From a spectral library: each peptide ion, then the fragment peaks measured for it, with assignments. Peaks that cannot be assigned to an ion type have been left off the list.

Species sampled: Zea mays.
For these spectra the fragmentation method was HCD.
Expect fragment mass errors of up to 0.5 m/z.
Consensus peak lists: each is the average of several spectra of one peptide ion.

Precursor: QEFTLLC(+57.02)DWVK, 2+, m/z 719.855
147.08 / 91 [y1]
240.05 / 100 [b2-H2O]
246.13 / 50 [y2]
387.18 / 45 [b3-H2O]
388.12 / 58 [b3-NH3]
432.21 / 81 [y3]
433.23 / 21 [y3 iso1]
601.29 / 37 [b5-H2O]
989.39 / 74 [b8-H2O]
1034.46 / 84 [y8]
1175.49 / 23 [b9-H2O]
1181.56 / 86 [y9]
ID confidence: 0.99

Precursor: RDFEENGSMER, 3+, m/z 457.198
175.15 / 58 [y1]
218.22 / 4 [y3++]
255.15 / 11 [b2-NH3]
272.20 / 75 [b2]
286.17 / 10 [y2-H2O]
287.20 / 13 [y2-NH3]
304.24 / 48 [y2]
402.28 / 7 [b3-NH3]
419.25 / 74 [b3]
522.32 / 34 [y4]
531.28 / 9 [b4-NH3]
548.34 / 100 [b4]
579.31 / 54 [y5]
580.34 / 12 [y5 iso1]
660.39 / 8 [b5-NH3]
677.40 / 59 [b5]
693.37 / 25 [y6]
791.40 / 7 [b6]
805.41 / 15 [y7-NH3]
848.44 / 6 [b7]
ID confidence: 0.99

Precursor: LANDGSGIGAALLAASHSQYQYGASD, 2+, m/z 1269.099
221.21 / 75 [y2]
292.20 / 81 [y3]
299.22 / 38 [b3]
414.27 / 53 [b4]
512.31 / 100 [y5]
540.36 / 38 [b6-H2O]
598.36 / 67 [b7-NH3]
615.32 / 39 [b7]
640.39 / 42 [y6]
710.45 / 39 [b8-H2O]
711.40 / 58 [b8-NH3]
728.45 / 41 [b8]
838.51 / 45 [b10-H2O]
839.54 / 47 [b10-NH3]
910.52 / 46 [b11-NH3]
1022.61 / 43 [b12-H2O]
1155.60 / 40 [y10]
1242.68 / 40 [y11]
1313.67 / 57 [y12]
1384.70 / 60 [y13]
1385.66 / 44 [y13 iso1]
1497.83 / 52 [y14]
1498.72 / 39 [y14 iso1]
1809.91 / 56 [y18]
1810.92 / 46 [y18 iso1]
ID confidence: 0.99